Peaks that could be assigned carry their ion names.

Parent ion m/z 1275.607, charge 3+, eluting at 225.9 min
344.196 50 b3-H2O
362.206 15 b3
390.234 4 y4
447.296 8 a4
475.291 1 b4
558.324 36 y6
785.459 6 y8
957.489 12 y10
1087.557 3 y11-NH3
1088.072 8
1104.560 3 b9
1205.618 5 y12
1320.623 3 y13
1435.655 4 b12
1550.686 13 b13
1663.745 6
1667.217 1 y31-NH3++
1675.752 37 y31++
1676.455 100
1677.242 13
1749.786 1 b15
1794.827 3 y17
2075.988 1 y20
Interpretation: FTLLPVC(cam)C(cam)LGNC(cam)DKAPALMIDDDTFGDVQPAGVSK, 0.90
Monoisotopic mass: 3823.7929 Da; Explained intensity: 62%; Bond coverage: 13 of 34; Protein: NADH-quinone oxidoreductase subunit E (nuoE, Q88FH4); Stretches of unproven order: F1-L3, P5-L9, G10-C12, K14-A15, P16-L18, M19-D22, T24-F25, G26-D27, V28-Q29, P30-A31, G32-K35

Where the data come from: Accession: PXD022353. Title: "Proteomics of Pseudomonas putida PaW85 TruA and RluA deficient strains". The sample is from Pseudomonas putida KT2440. Experimental condition: strain: PaW85 (KT2440 isogenic); material: whole cells; genotype: wild type; medium: M9 glucose + casamino acids; time: mid-log phase. The protease used was trypsin. The instrument used was LTQ Orbitrap XL.